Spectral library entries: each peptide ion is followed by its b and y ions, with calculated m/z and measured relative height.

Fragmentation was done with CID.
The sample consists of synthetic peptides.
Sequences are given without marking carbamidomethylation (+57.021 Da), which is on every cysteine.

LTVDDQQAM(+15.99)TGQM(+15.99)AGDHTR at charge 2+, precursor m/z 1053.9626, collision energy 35
moz:314.207; intensity:0.028; annotation:b3,
moz:413.226; intensity:0.588; annotation:y3,
moz:429.234; intensity:0.020; annotation:b4,
moz:494.717; intensity:0.027; annotation:y9(2+),
moz:528.253; intensity:0.200; annotation:y4,
moz:544.261; intensity:0.061; annotation:b5,
moz:585.274; intensity:0.297; annotation:y5,
moz:654.277; intensity:0.200; annotation:y12(2+),
moz:656.311; intensity:0.544; annotation:y6,
moz:672.320; intensity:0.031; annotation:b6,
moz:782.336; intensity:0.677; annotation:y14(2+),
moz:800.378; intensity:0.205; annotation:b7,
moz:803.346; intensity:0.220; annotation:y7,
moz:839.849; intensity:0.889; annotation:y15(2+),
moz:871.416; intensity:0.151; annotation:b8,
moz:897.362; intensity:0.340; annotation:y16(2+),
moz:931.405; intensity:0.194; annotation:y8,
moz:946.897; intensity:0.389; annotation:y17(2+),
moz:966.907; intensity:0.059; annotation:b18(2+),
moz:988.427; intensity:1.000; annotation:y9,
moz:997.421; intensity:0.093; annotation:y18(2+),
moz:1018.451; intensity:0.378; annotation:b9,
moz:1089.474; intensity:0.504; annotation:y10,
moz:1119.499; intensity:0.119; annotation:b10,
moz:1176.520; intensity:0.027; annotation:b11,
moz:1236.510; intensity:0.352; annotation:y11,
moz:1304.579; intensity:0.104; annotation:b12,
moz:1307.547; intensity:0.610; annotation:y12,
moz:1435.605; intensity:0.272; annotation:y13,
moz:1451.614; intensity:0.047; annotation:b13,
moz:1522.651; intensity:0.136; annotation:b14,
moz:1563.664; intensity:0.110; annotation:y14,
moz:1678.691; intensity:0.032; annotation:y15,
moz:1694.700; intensity:0.086; annotation:b16,
moz:1831.759; intensity:0.017; annotation:b17,
moz:1932.806; intensity:0.069; annotation:b18

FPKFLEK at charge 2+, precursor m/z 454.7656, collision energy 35
moz:147.113; intensity:0.090; annotation:y1,
moz:245.128; intensity:0.154; annotation:b2,
moz:268.658; intensity:0.001; annotation:y4(2+),
moz:276.155; intensity:0.044; annotation:y2,
moz:317.192; intensity:0.001; annotation:b5(2+),
moz:332.705; intensity:0.472; annotation:y5(2+),
moz:373.223; intensity:0.048; annotation:b3,
moz:381.231; intensity:1.000; annotation:y6(2+),
moz:381.713; intensity:1.000; annotation:b6(2+),
moz:389.239; intensity:0.047; annotation:y3,
moz:520.292; intensity:0.035; annotation:b4,
moz:536.308; intensity:0.295; annotation:y4,
moz:633.376; intensity:0.105; annotation:b5,
moz:664.403; intensity:0.511; annotation:y5,
moz:761.456; intensity:0.401; annotation:y6,
moz:762.419; intensity:0.667; annotation:b6

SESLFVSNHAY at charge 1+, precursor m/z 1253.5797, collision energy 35
moz:390.177; intensity:0.038; annotation:y3,
moz:417.198; intensity:0.001; annotation:b4,
moz:504.220; intensity:0.043; annotation:y4,
moz:564.266; intensity:0.019; annotation:b5,
moz:591.252; intensity:0.179; annotation:y5,
moz:663.335; intensity:0.021; annotation:b6,
moz:690.321; intensity:0.097; annotation:y6,
moz:750.367; intensity:0.011; annotation:b7,
moz:837.389; intensity:0.128; annotation:y7,
moz:864.410; intensity:0.013; annotation:b8,
moz:950.473; intensity:0.051; annotation:y8,
moz:1001.469; intensity:0.565; annotation:b9,
moz:1037.505; intensity:0.368; annotation:y9,
moz:1072.506; intensity:1.000; annotation:b10,
moz:1166.548; intensity:0.009; annotation:y10

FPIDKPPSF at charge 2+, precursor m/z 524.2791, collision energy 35
moz:166.086; intensity:0.081; annotation:y1,
moz:245.128; intensity:0.101; annotation:b2,
moz:253.118; intensity:0.011; annotation:y2,
moz:288.163; intensity:0.002; annotation:y5(2+),
moz:301.171; intensity:0.002; annotation:b5(2+),
moz:345.676; intensity:0.004; annotation:y6(2+),
moz:350.171; intensity:0.006; annotation:y3,
moz:358.213; intensity:0.041; annotation:b3,
moz:398.224; intensity:0.012; annotation:b7(2+),
moz:402.219; intensity:0.044; annotation:y7(2+),
moz:441.740; intensity:0.113; annotation:b8(2+),
moz:447.224; intensity:0.083; annotation:y4,
moz:450.745; intensity:1.000; annotation:y8(2+),
moz:473.239; intensity:0.038; annotation:b4,
moz:575.319; intensity:0.061; annotation:y5,
moz:601.334; intensity:0.019; annotation:b5,
moz:690.346; intensity:0.248; annotation:y6,
moz:698.387; intensity:0.004; annotation:b6,
moz:795.440; intensity:0.008; annotation:b7,
moz:803.430; intensity:0.317; annotation:y7,
moz:882.472; intensity:0.189; annotation:b8,
moz:900.483; intensity:0.031; annotation:y8

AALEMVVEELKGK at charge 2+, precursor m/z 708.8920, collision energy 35
moz:204.134; intensity:0.024; annotation:y2,
moz:256.166; intensity:0.030; annotation:b3,
moz:332.229; intensity:0.094; annotation:y3,
moz:385.208; intensity:0.134; annotation:b4,
moz:445.313; intensity:0.192; annotation:y4,
moz:451.271; intensity:0.002; annotation:y8(2+),
moz:516.249; intensity:0.161; annotation:b5,
moz:516.792; intensity:0.056; annotation:y9(2+),
moz:574.356; intensity:0.268; annotation:y5,
moz:581.313; intensity:0.193; annotation:y10(2+),
moz:607.328; intensity:0.016; annotation:b11(2+),
moz:615.317; intensity:0.355; annotation:b6,
moz:637.855; intensity:0.580; annotation:y11(2+),
moz:673.373; intensity:0.135; annotation:y12(2+),
moz:703.398; intensity:0.092; annotation:y6,
moz:714.385; intensity:0.035; annotation:b7,
moz:802.467; intensity:1.000; annotation:y7,
moz:843.428; intensity:0.133; annotation:b8,
moz:901.535; intensity:0.794; annotation:y8,
moz:972.471; intensity:0.265; annotation:b9,
moz:1032.576; intensity:0.626; annotation:y9,
moz:1085.555; intensity:0.198; annotation:b10,
moz:1161.618; intensity:0.292; annotation:y10,
moz:1213.650; intensity:0.047; annotation:b11,
moz:1270.671; intensity:0.095; annotation:b12,
moz:1274.702; intensity:0.061; annotation:y11,
moz:1345.740; intensity:0.004; annotation:y12

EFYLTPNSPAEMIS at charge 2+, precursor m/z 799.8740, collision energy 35
moz:277.118; intensity:0.018; annotation:b2,
moz:350.174; intensity:0.014; annotation:y3,
moz:440.182; intensity:0.084; annotation:b3,
moz:479.217; intensity:0.008; annotation:y4,
moz:550.254; intensity:0.004; annotation:y5,
moz:553.266; intensity:0.164; annotation:b4,
moz:647.307; intensity:0.077; annotation:y6,
moz:654.313; intensity:0.603; annotation:b5,
moz:734.339; intensity:0.064; annotation:y7,
moz:751.366; intensity:0.012; annotation:b6,
moz:848.382; intensity:0.004; annotation:y8,
moz:865.409; intensity:0.038; annotation:b7,
moz:945.435; intensity:1.000; annotation:y9,
moz:952.441; intensity:0.085; annotation:b8,
moz:1046.482; intensity:0.400; annotation:y10,
moz:1049.494; intensity:0.005; annotation:b9,
moz:1120.531; intensity:0.018; annotation:b10,
moz:1159.566; intensity:0.048; annotation:y11,
moz:1249.573; intensity:0.081; annotation:b11,
moz:1322.630; intensity:0.003; annotation:y12,
moz:1380.614; intensity:0.229; annotation:b12,
moz:1493.698; intensity:0.001; annotation:b13

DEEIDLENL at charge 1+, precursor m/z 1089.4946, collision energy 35
moz:374.119; intensity:0.047; annotation:b3,
moz:375.187; intensity:0.007; annotation:y3,
moz:487.203; intensity:0.084; annotation:b4,
moz:488.271; intensity:0.033; annotation:y4,
moz:602.230; intensity:0.161; annotation:b5,
moz:603.298; intensity:0.092; annotation:y5,
moz:715.314; intensity:0.451; annotation:b6,
moz:716.383; intensity:0.105; annotation:y6,
moz:844.357; intensity:1.000; annotation:b7,
moz:845.425; intensity:0.146; annotation:y7,
moz:958.400; intensity:0.550; annotation:b8,
moz:974.468; intensity:0.024; annotation:y8

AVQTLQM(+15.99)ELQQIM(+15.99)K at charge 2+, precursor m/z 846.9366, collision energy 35
moz:294.148; intensity:0.343; annotation:y2,
moz:299.171; intensity:0.073; annotation:b3,
moz:400.219; intensity:0.107; annotation:b4,
moz:407.232; intensity:0.382; annotation:y3,
moz:453.242; intensity:0.059; annotation:y7(2+),
moz:513.303; intensity:0.250; annotation:b5,
moz:535.291; intensity:0.763; annotation:y4,
moz:590.789; intensity:0.020; annotation:y9(2+),
moz:641.362; intensity:0.106; annotation:b6,
moz:647.331; intensity:0.089; annotation:y10(2+),
moz:663.349; intensity:0.728; annotation:y5,
moz:697.855; intensity:0.062; annotation:y11(2+),
moz:761.884; intensity:0.624; annotation:y12(2+),
moz:776.433; intensity:0.327; annotation:y6,
moz:788.397; intensity:0.193; annotation:b7,
moz:811.418; intensity:0.048; annotation:y13(2+),
moz:905.476; intensity:0.375; annotation:y7,
moz:917.440; intensity:0.248; annotation:b8,
moz:1030.524; intensity:0.650; annotation:b9,
moz:1052.511; intensity:0.676; annotation:y8,
moz:1158.582; intensity:0.685; annotation:b10,
moz:1180.570; intensity:1.000; annotation:y9,
moz:1286.641; intensity:0.421; annotation:b11,
moz:1293.654; intensity:0.202; annotation:y10,
moz:1394.702; intensity:0.330; annotation:y11,
moz:1399.725; intensity:0.528; annotation:b12,
moz:1522.760; intensity:0.012; annotation:y12,
moz:1546.760; intensity:0.248; annotation:b13

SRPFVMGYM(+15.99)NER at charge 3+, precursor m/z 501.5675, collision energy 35
moz:152.584; intensity:0.002; annotation:y2(2+),
moz:171.100; intensity:0.023; annotation:b3(2+),
moz:175.119; intensity:0.144; annotation:y1,
moz:244.140; intensity:0.144; annotation:b2,
moz:283.124; intensity:0.041; annotation:y4(2+),
moz:294.169; intensity:0.095; annotation:b5(2+),
moz:304.162; intensity:0.033; annotation:y2,
moz:341.193; intensity:0.019; annotation:b3,
moz:359.689; intensity:0.294; annotation:b6(2+),
moz:364.655; intensity:0.166; annotation:y5(2+),
moz:388.200; intensity:0.303; annotation:b7(2+),
moz:393.166; intensity:0.357; annotation:y6(2+),
moz:418.204; intensity:0.194; annotation:y3,
moz:458.686; intensity:0.372; annotation:y7(2+),
moz:469.731; intensity:0.467; annotation:b8(2+),
moz:488.262; intensity:0.060; annotation:b4,
moz:508.220; intensity:0.026; annotation:y8(2+),
moz:543.249; intensity:0.211; annotation:b9(2+),
moz:565.240; intensity:0.221; annotation:y4,
moz:587.330; intensity:1.000; annotation:b5,
moz:600.270; intensity:0.068; annotation:b10(2+),
moz:630.281; intensity:0.106; annotation:y10(2+),
moz:664.792; intensity:0.074; annotation:b11(2+),
moz:718.370; intensity:0.327; annotation:b6,
moz:728.303; intensity:0.134; annotation:y5,
moz:775.392; intensity:0.120; annotation:b7,
moz:785.325; intensity:0.274; annotation:y6,
moz:916.365; intensity:0.051; annotation:y7,
moz:938.455; intensity:0.017; annotation:b8,
moz:1015.434; intensity:0.003; annotation:y8

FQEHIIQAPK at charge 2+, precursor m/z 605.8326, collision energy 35
moz:244.166; intensity:0.248; annotation:y2,
moz:276.134; intensity:0.262; annotation:b2,
moz:315.203; intensity:0.168; annotation:y3,
moz:328.164; intensity:0.026; annotation:b5(2+),
moz:335.218; intensity:0.004; annotation:y6(2+),
moz:384.706; intensity:0.004; annotation:b6(2+),
moz:403.748; intensity:0.086; annotation:y7(2+),
moz:405.177; intensity:0.135; annotation:b3,
moz:443.261; intensity:0.189; annotation:y4,
moz:468.269; intensity:0.181; annotation:y8(2+),
moz:484.253; intensity:0.041; annotation:b8(2+),
moz:532.298; intensity:0.063; annotation:y9(2+),
moz:532.780; intensity:0.056; annotation:b9(2+),
moz:542.236; intensity:0.190; annotation:b4,
moz:556.345; intensity:0.598; annotation:y5,
moz:655.320; intensity:0.399; annotation:b5,
moz:669.429; intensity:0.395; annotation:y6,
moz:768.404; intensity:0.228; annotation:b6,
moz:806.488; intensity:0.705; annotation:y7,
moz:896.462; intensity:0.255; annotation:b7,
moz:935.531; intensity:1.000; annotation:y8,
moz:967.500; intensity:0.528; annotation:b8,
moz:1063.589; intensity:0.008; annotation:y9,
moz:1064.552; intensity:0.028; annotation:b9

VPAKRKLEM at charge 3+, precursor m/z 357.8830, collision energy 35
moz:150.058; intensity:0.007; annotation:y1,
moz:197.128; intensity:0.008; annotation:b2,
moz:260.644; intensity:0.003; annotation:y4(2+),
moz:268.166; intensity:0.001; annotation:b3,
moz:276.684; intensity:0.002; annotation:b5(2+),
moz:279.101; intensity:0.008; annotation:y2,
moz:338.694; intensity:0.002; annotation:y5(2+),
moz:392.185; intensity:0.002; annotation:y3,
moz:396.261; intensity:0.004; annotation:b4,
moz:397.274; intensity:0.003; annotation:b7(2+),
moz:402.742; intensity:0.001; annotation:y6(2+),
moz:438.260; intensity:0.094; annotation:y7(2+),
moz:461.795; intensity:0.053; annotation:b8(2+),
moz:486.787; intensity:1.000; annotation:y8(2+),
moz:520.280; intensity:0.001; annotation:y4,
moz:552.362; intensity:0.001; annotation:b5,
moz:676.381; intensity:0.001; annotation:y5,
moz:793.541; intensity:0.001; annotation:b7,
moz:804.476; intensity:0.001; annotation:y6,
moz:875.513; intensity:0.001; annotation:y7